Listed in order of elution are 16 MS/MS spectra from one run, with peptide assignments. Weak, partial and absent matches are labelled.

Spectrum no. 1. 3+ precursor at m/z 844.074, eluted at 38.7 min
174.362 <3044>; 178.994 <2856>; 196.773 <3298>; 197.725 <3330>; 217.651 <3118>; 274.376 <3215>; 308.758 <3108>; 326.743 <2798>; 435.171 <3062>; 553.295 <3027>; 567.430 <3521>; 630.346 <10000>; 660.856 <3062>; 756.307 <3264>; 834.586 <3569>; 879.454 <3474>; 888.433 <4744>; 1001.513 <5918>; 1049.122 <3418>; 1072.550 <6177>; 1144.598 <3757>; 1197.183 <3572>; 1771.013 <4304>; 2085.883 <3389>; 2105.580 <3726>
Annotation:
mz,ion
630.346,y6
888.433,y8 +EE
1001.513,y9 +I
1072.550,y10 +A
Possible identities:
1) KVEKEEEEEEQAAIEEPASVEK - uncertain, 60%
2) other - uncertain, 40%

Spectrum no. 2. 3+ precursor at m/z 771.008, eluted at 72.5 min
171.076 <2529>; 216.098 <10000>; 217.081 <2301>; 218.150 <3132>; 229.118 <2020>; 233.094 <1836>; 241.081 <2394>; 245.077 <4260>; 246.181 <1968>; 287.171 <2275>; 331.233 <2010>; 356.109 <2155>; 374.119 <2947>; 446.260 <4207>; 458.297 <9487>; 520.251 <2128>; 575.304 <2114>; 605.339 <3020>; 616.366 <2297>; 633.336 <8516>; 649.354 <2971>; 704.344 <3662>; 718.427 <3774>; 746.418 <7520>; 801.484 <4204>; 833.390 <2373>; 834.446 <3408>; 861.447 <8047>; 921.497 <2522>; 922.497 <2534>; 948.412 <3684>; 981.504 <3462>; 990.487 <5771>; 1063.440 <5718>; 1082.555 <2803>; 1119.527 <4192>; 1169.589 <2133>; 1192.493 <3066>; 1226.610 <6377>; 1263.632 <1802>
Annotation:
mz,ion
218.150,y2 +AK
331.233,y3 +L
446.260,y4 +D
575.304,y5 +E
704.344,y6 +E
833.390,y7 +E
948.412,y8 +D
1063.440,y9 +D
1192.493,y10 +E
520.251,b4
633.336,b5 +L
746.418,b6 +L
861.447,b7 +D
990.487,b8 +E
1119.527,b9 +E
605.339,a5
718.427,a6
217.081,int DE-CO
229.118,int LD
245.077,int DE
356.109,int DEE-H2O
374.119,int DEE
Possible identities:
1) AREYLLDEEEDDEEEDLAK - secure, 99%
Modifications: none
Cleavages seen: 14 of 18
Residues the ladder does not order: A1-Y4, A18-K19

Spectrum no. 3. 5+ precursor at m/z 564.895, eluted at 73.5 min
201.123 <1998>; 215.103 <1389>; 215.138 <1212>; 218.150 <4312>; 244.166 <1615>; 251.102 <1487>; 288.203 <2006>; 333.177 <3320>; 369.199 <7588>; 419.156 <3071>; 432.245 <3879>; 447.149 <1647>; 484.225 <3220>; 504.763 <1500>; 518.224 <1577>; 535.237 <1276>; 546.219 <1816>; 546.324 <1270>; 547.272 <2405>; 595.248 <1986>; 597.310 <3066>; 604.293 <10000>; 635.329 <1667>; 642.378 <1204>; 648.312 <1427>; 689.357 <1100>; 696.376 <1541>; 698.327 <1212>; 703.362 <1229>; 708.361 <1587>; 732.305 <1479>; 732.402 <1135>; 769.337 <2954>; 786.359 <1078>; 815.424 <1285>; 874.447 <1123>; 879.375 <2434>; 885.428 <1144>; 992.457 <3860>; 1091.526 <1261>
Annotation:
mz,ion
369.199,y3 +HGR
484.225,y4 +D
597.310,y5 +I
696.376,y6 +V
504.763,y9++ +PSQ
703.362,y12++ +HFL
815.424,b7
708.361,b12++
Possible identities:
1) SRPHVTHPDIQFHFLPSQVIDHGR - probable, 90%
Modifications: none
Cleavages seen: 7 of 23
Species: Dicentrarchus labrax
Residues the ladder does not order: S1-H7, P8-F12, H13-L15, P16-Q18, H22-R24

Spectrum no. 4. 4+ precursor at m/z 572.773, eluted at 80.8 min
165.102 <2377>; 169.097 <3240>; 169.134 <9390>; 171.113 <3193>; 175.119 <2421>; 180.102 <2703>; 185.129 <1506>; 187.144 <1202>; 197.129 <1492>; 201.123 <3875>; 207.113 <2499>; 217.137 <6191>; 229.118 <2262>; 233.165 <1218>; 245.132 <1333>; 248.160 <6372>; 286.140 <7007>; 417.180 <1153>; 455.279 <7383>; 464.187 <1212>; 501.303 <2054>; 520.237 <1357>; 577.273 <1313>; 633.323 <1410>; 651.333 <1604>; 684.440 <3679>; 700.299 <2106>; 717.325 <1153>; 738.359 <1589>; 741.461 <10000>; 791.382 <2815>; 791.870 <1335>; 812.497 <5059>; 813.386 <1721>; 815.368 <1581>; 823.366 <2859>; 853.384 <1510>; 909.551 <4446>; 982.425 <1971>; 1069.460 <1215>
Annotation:
mz,ion
248.160,y2 +TK
1069.460,y9
717.325,y13++
823.366,y15++ +PD
245.132,b2 +IM
217.137,a2
Possible identities:
1) IMGLDLPDGGHLTHGYM(ox)TDTK - probable, 90%
Modifications: oxidation on M17
Cleavages seen: 5 of 20
Species: Dicentrarchus labrax
Residues the ladder does not order: I1-M2, G3-L6, P7-D8, G9-L12, T13-D19, T20-K21

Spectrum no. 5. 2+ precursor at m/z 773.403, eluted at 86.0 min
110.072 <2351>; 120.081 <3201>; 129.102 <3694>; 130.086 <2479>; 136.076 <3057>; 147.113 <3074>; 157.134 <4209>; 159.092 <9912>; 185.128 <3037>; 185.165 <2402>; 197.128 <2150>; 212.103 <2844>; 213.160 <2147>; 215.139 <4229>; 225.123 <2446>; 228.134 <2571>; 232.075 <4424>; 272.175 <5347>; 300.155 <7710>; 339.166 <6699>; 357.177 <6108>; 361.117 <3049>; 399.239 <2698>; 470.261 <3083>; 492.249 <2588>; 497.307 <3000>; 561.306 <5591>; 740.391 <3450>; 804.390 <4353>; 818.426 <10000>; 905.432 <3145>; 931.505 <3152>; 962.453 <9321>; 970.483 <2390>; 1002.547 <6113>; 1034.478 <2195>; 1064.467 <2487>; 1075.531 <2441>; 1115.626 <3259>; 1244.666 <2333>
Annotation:
mz,ion
147.113,y1 +K
492.249,y4 +PTM(ox)
804.390,y7 +PTN
905.432,y8 +T
1034.478,y9 +E
213.160,b2 +LV
399.239,b3 +W
129.102,y1-H2O
130.086,y1-NH3
740.391,y7-CH4SO
970.483,y9-CH4SO
185.165,a2
300.155,int TPT
159.092,imm(W)
Possible identities:
1) LVWIETPTNPTM(ox)K - secure, 99%
Modifications: oxidation on M12
Cleavages seen: 7 of 12
Species: Dicentrarchus labrax
Residues the ladder does not order: L1-V2, P7-N9, P10-M12

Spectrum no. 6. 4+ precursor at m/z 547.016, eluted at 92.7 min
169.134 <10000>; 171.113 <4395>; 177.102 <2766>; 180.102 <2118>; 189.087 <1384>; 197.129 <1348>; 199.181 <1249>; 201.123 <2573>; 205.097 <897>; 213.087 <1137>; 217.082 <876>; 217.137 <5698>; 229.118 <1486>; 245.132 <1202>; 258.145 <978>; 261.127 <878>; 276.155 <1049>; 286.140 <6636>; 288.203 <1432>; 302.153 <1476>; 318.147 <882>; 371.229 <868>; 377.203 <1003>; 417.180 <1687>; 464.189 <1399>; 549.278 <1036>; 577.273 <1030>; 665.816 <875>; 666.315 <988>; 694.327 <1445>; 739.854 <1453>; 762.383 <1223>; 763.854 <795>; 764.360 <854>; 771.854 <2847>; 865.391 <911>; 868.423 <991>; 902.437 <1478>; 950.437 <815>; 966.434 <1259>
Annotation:
mz,ion
276.155,y2 +EK
377.203,y3 +T
865.391,y7
966.434,y8 +T
665.816,y12++
771.854,y14++ +PD
245.132,b2 +IM
302.153,b3 +G
258.145,y2-H2O
180.102,y3-H2O++
902.437,y8-CH4SO
739.854,y14-CH4SO++
217.137,a2
286.140,int GLD
417.180,int MGLD
464.189,int PDGGH
577.273,int PDGGHL
666.315,y12++ iso1
Possible identities:
1) IMGLDLPDGGHLTHGFM(ox)TEK - probable, 90%
Modifications: oxidation on M17
Cleavages seen: 8 of 19
Residues the ladder does not order: I1-M2, L4-L6, P7-D8, G9-L12, H14-M17, E19-K20

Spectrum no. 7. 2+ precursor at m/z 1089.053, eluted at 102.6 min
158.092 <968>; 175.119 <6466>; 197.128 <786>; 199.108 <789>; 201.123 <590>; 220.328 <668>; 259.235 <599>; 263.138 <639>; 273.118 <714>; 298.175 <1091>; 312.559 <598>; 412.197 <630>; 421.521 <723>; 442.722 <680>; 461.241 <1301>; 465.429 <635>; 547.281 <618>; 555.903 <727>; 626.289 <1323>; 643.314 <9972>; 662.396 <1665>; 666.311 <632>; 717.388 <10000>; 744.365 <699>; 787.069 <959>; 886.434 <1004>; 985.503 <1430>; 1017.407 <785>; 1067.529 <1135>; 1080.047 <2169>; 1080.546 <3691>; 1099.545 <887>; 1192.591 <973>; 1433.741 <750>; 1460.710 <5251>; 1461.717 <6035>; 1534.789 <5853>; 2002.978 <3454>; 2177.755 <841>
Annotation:
mz,ion
175.119,y1 +R
717.388,y6
1192.591,y11
1433.741,y14 +AAV
1534.789,y15 +T
643.314,b7
744.365,b8 +T
886.434,b10 +AA
985.503,b11 +V
1099.545,b13 +GG
1460.710,b16 +VFD
2002.978,b21
158.092,y1-NH3
273.118,y2-NH3
412.197,b5-NH3
626.289,b7-NH3
1080.047,p-H2O++
1080.546,p-NH3++
201.123,int IS
1461.717,b16 iso1
Possible identities:
1) RGTGGVDTAAVGGVFDISNLDR - probable, 90%
Modifications: none
Cleavages seen: 7 of 21
Species: Dicentrarchus labrax
Residues the ladder does not order: R1-D7, V14-D16, I17-D21

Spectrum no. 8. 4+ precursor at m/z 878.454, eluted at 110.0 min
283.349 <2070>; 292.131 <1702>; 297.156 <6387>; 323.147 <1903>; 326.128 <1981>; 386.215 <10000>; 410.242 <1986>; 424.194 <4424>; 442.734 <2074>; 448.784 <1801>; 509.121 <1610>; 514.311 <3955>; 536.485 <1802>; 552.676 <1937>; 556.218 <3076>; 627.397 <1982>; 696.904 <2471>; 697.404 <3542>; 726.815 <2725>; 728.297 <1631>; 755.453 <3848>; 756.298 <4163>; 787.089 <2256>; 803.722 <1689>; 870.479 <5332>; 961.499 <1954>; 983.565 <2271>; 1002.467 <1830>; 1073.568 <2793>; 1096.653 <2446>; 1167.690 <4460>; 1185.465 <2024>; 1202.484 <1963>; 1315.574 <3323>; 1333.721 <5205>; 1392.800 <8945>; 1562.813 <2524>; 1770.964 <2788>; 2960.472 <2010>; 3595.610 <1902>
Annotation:
mz,ion
386.215,y4
514.311,y5 +K
627.397,y6 +L
755.453,y7 +Q
870.479,y8 +D
983.565,y9 +L
1096.653,y10 +L
1167.690,y11 +A
1392.800,y13 +PQ
696.904,y13++
326.128,b3 +MGH
556.218,b5 +TE
756.298,b7 +EA
1202.484,b11
1315.574,b12 +I
726.815,b13++ +H
297.156,int PQA
410.242,int PQAL
697.404,y13++ iso1
Possible identities:
1) MGHTEEAPYDAIHVGAAAPTVPQALLDQLKPGGR - probable, 90%
Modifications: none
Cleavages seen: 15 of 33
Species: Dicentrarchus labrax
Residues the ladder does not order: M1-H3, T4-E5, E6-A7, P8-A11, V14-V21, P22-Q23, P31-R34

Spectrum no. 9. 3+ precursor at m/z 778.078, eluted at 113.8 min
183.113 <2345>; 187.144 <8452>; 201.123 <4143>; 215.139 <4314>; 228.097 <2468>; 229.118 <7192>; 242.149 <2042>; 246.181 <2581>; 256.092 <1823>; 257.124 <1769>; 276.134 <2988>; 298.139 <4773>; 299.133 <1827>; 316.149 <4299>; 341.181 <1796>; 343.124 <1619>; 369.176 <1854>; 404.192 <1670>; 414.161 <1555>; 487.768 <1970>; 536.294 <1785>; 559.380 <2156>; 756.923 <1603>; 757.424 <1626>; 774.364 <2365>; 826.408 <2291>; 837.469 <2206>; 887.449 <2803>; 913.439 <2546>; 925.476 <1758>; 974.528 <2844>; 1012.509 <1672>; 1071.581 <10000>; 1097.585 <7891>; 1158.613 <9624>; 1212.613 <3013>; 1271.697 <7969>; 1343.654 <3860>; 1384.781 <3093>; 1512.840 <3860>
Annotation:
mz,ion
246.181,y2 +VK
559.380,y5 +SLL
837.469,y7 +YD
974.528,y8 +H
487.768,y8++
1071.581,y9 +P
536.294,y9++
1158.613,y10 +S
1271.697,y11 +I
1384.781,y12 +I
1512.840,y14 +GA
756.923,y14++
229.118,b2 +LD
316.149,b3 +S
298.139,b3-H2O
369.176,b4-H2O
201.123,a2
242.149,int GAI
257.124,int QGA
276.134,int FQ
404.192,int AFQG
757.424,y14++ iso1
Possible identities:
1) LDSASAFQGAIISPHYDSLLVK - secure, 99%
Modifications: none
Cleavages seen: 11 of 21
Species: Dicentrarchus labrax
Residues the ladder does not order: L1-D2, A4-Q8, G9-A10, Y16-D17, S18-L20, V21-K22

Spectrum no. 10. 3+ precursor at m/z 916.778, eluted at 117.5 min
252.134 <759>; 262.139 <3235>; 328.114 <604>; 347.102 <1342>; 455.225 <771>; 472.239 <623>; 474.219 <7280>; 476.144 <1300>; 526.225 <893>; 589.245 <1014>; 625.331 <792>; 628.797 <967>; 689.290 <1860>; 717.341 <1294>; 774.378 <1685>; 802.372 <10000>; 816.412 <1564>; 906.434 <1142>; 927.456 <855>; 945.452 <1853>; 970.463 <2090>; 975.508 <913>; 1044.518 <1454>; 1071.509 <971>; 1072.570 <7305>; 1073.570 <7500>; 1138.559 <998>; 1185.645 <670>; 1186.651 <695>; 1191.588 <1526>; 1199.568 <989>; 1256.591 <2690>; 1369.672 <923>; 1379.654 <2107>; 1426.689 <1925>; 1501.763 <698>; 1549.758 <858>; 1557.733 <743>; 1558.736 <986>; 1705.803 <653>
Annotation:
mz,ion
262.139,y2 +DK
474.219,y4 +PD
589.245,y5 +D
717.341,y6 +K
816.412,y7 +V
945.452,y8 +E
1044.518,y9 +V
1191.588,y10 +F
1379.654,y12 +GM
1549.758,y14 +GL
526.225,b4
689.290,b5 +Y
802.372,b6 +L
970.463,b8 +PA
1071.509,b9 +T
1199.568,b10 +Q
1256.591,b11 +G
628.797,b11++
1369.672,b12 +L
1426.689,b13 +G
1557.733,b14 +M
774.378,a6
328.114,int DPD
455.225,int PATQG
472.239,int EVKD
1558.736,b14 iso1
Possible identities:
1) (pyro)-QREEYLPATQGLGMFVEVKDPDDK - secure, 99%
Modifications: cyclisation to pyroglutamate on the N-terminus
Cleavages seen: 17 of 23
Species: Dicentrarchus labrax
Residues the ladder does not order: Q1-E4, P7-A8, P21-D22, D23-K24

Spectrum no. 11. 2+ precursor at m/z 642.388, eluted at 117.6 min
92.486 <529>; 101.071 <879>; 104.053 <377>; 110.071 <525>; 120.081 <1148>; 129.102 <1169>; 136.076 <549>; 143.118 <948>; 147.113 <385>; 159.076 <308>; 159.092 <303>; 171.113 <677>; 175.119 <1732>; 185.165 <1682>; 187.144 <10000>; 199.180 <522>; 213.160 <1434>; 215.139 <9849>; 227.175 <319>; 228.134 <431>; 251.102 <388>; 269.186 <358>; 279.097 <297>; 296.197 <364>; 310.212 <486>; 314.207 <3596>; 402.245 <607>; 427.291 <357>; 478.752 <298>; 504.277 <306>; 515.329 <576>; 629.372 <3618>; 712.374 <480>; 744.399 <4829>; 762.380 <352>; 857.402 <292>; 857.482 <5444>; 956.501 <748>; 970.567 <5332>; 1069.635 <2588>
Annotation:
mz,ion
175.119,y1 +R
402.245,y3 +NI
515.329,y4 +L
629.372,y5 +N
744.399,y6 +D
857.482,y7 +L
970.567,y8 +L
1069.635,y9 +V
215.139,b2 +TL
314.207,b3 +V
427.291,b4 +L
296.197,b3-H2O
187.144,a2
185.165,int LV-CO
199.180,int LL-CO
213.160,int LV
227.175,int LL
228.134,int NL
Possible identities:
1) TLVLLDNLNIR - secure, 99%
Modifications: none
Cleavages seen: 8 of 10
Residues the ladder does not order: T1-L2, N9-I10

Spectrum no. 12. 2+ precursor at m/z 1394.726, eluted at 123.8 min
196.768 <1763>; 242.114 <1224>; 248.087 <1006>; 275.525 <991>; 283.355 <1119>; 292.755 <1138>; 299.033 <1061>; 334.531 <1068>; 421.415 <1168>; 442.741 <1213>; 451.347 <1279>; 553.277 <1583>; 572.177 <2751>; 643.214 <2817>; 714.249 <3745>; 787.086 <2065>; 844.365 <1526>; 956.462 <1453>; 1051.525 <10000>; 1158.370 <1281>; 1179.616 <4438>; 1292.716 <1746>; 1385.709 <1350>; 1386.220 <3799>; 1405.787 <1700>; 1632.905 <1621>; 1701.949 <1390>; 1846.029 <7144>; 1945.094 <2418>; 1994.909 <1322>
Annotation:
mz,ion
553.277,y4
1051.525,y9
1179.616,y10 +K
1292.716,y11 +L
1405.787,y12 +L
1632.905,y14 +NL
1846.029,y17 +GGV
1945.094,y18 +V
844.365,b8
572.177,b5-NH3
643.214,b6-NH3
714.249,b7-NH3
1385.709,p-H2O++
1386.220,p-NH3++
Possible identities:
1) QGQC(cam)DAALVGGVNLLLKPNTSVQFMK - probable, 90%
Modifications: carbamidomethylation on C4
Cleavages seen: 8 of 25
Residues the ladder does not order: Q1-L8, G10-V12, N13-L14, P18-V22, Q23-K26

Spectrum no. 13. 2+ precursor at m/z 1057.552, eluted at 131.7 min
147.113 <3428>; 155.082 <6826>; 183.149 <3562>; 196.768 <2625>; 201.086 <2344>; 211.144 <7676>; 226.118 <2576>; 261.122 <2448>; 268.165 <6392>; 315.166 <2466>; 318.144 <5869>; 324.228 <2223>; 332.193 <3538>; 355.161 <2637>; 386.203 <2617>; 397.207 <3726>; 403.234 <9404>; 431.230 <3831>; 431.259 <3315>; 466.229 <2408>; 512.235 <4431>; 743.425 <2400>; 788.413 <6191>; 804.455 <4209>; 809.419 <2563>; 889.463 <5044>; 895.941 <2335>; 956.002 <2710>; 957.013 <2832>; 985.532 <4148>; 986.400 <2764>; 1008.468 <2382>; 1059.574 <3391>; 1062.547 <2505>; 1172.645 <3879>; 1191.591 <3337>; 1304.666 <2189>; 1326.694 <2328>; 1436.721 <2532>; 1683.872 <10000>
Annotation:
mz,ion
147.113,y1 +K
788.413,y7
889.463,y8 +T
1059.574,y10 +GI
1172.645,y11 +L
1683.872,y16
261.122,b2 +YP
318.144,b3 +G
431.230,b4 +L
1326.694,b13
386.203,y3-H2O
985.532,y9-NH3
809.419,b8-H2O
403.234,a4
268.165,int PGL
397.207,int PGLE
512.235,int PGLED
Possible identities:
1) YPGLPGLEDLGITPSTVEQK - probable, 90%
Modifications: none
Cleavages seen: 8 of 19
Species: Dicentrarchus labrax
Residues the ladder does not order: Y1-P2, P5-D9, G11-I12, P14-Q19

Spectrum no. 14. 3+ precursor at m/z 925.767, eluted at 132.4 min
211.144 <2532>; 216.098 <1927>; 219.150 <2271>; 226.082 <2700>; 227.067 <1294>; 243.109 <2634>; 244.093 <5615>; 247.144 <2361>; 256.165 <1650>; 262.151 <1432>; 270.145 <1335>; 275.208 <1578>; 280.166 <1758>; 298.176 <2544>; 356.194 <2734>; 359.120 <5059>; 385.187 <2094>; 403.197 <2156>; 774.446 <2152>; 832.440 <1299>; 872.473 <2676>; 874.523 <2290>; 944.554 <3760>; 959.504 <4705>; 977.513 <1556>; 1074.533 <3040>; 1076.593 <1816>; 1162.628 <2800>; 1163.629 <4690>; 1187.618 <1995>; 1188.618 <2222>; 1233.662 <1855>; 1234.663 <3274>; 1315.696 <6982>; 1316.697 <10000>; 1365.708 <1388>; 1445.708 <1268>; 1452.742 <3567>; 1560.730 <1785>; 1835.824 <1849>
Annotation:
mz,ion
275.208,y2 +KK
872.473,y7
959.504,y8 +S
1074.533,y9 +D
1187.618,y10 +L
1445.708,y12 +EE
1560.730,y13 +D
1835.824,y16 +SGM
244.093,b2 +NE
359.120,b3 +D
226.082,b2-H2O
227.067,b2-NH3
216.098,a2
356.194,int LNQ
1188.618,y10 iso1
Possible identities:
1) NEDLNQLLSGMDEELDSPEELEKK - probable, 90%
Modifications: none
Cleavages seen: 10 of 23
Residues the ladder does not order: N1-E2, L4-L8, S9-M11, P18-E22

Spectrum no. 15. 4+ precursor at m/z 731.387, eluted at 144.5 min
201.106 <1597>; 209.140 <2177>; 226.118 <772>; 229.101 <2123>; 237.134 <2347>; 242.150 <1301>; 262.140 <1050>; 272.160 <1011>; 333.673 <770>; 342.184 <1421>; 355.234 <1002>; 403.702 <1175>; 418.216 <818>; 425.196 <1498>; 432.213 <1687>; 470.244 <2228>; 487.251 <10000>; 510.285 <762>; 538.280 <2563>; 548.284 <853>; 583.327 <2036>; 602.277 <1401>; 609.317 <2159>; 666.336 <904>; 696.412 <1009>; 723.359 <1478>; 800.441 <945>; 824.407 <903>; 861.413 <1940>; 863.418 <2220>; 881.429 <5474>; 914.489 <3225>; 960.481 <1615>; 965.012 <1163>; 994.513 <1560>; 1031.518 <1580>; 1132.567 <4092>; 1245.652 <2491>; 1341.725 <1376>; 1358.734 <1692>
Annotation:
mz,ion
262.140,y2 +DK
487.251,y4 +PQ
602.277,y5 +D
861.413,y7 +MK
960.481,y8 +V
1031.518,y9 +A
1132.567,y10 +T
1245.652,y11 +I
1358.734,y12 +L
800.441,y14++ +LQ
914.489,y16++ +PM
965.012,y17++ +T
237.134,b2 +HV
425.196,b4 +GM
538.280,b5 +I
609.317,b6 +A
666.336,b7 +G
333.673,b7++
723.359,b8 +G
824.407,b9 +T
881.429,b10 +G
994.513,b11 +I
548.284,b12++ +T
403.702,b9-H2O++
863.418,b10-H2O
432.213,b10-H2O++
209.140,a2
510.285,a5
201.106,int PM-CO
226.118,int PQ
229.101,int PM
242.150,int LQ
272.160,int TGI
342.184,int PML
355.234,int LQL
470.244,int PMLQ
583.327,int PMLQL
696.412,int PMLQLI
Possible identities:
1) HVGMIAGGTGITPMLQLITAVMKDPQDK - secure, 99%
Modifications: none
Cleavages seen: 20 of 27
Species: Dicentrarchus labrax
Residues the ladder does not order: H1-V2, G3-M4, P13-M14, L15-Q16, M22-K23, P25-Q26, D27-K28

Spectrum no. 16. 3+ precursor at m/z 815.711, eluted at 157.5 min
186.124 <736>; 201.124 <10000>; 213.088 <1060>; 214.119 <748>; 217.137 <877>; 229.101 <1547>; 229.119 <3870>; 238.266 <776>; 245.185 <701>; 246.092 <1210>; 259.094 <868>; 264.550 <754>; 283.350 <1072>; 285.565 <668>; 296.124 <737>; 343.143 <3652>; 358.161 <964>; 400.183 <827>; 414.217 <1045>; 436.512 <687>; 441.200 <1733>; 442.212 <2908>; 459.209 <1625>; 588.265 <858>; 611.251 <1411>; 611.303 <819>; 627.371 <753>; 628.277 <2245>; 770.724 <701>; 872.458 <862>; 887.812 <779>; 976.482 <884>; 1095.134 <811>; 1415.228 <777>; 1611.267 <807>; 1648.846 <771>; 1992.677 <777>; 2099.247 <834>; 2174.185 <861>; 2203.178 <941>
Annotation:
mz,ion
245.185,y2 +LI
872.458,y8
229.119,b2 +DI
358.161,b3 +E
459.209,b4 +T
441.200,b4-H2O
588.265,b5-H2O
201.124,a2
343.143,int PMN
400.183,int NVAD
442.212,int PMNV
628.277,int PMNVAD
Possible identities:
1) DIETFYNTTVEEMPMNVADLI - probable, 90%
Modifications: none
Cleavages seen: 5 of 20
Residues the ladder does not order: D1-I2, F5-M13, P14-D19

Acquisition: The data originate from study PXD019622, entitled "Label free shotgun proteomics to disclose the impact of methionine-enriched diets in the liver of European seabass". Biological source: Dicentrarchus labrax. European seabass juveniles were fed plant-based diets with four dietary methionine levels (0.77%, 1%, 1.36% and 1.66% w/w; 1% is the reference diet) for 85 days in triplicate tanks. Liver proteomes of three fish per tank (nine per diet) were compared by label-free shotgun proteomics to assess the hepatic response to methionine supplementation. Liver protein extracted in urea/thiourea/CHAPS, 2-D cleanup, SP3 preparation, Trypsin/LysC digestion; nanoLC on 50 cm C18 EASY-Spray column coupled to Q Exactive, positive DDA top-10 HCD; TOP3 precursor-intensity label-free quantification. Digested with trypsin. The instrument was Q Exactive.